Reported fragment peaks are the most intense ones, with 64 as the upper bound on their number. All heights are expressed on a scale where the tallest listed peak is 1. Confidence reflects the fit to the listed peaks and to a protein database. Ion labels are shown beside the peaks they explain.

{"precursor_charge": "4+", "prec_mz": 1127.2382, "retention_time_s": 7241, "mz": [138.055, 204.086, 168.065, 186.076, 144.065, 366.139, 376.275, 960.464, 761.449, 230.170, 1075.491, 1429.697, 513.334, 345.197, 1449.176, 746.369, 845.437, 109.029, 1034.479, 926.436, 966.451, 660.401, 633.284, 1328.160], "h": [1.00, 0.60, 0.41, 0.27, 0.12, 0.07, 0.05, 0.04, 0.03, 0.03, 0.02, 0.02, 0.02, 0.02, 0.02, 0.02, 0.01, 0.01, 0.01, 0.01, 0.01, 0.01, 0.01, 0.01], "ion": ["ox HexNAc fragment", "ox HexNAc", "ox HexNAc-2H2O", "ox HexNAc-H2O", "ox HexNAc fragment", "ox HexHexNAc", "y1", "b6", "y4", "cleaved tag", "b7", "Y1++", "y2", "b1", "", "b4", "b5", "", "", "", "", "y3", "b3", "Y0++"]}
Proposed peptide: (tmt)-DQC(cam)IVDDITYNVNDTFHK(tmt) plus an N-glycan near 1849 Da; its composition is open, taking the precursor as the M+2 isotope peak
Conf.: good
Measured neutral mass: 4504.924 Da

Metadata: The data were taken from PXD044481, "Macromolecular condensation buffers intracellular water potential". The sample is from Mus musculus. Recorded for this sample: material: primary lung fibroblasts; tmt channels: control, hypoosmotic, hyperosmotic, low temperature, high temperature (duplicates) mixed in one run. Proteins were cut into peptides with trypsin. Acquisition details: instrument Q Exactive, fragmentation HCD.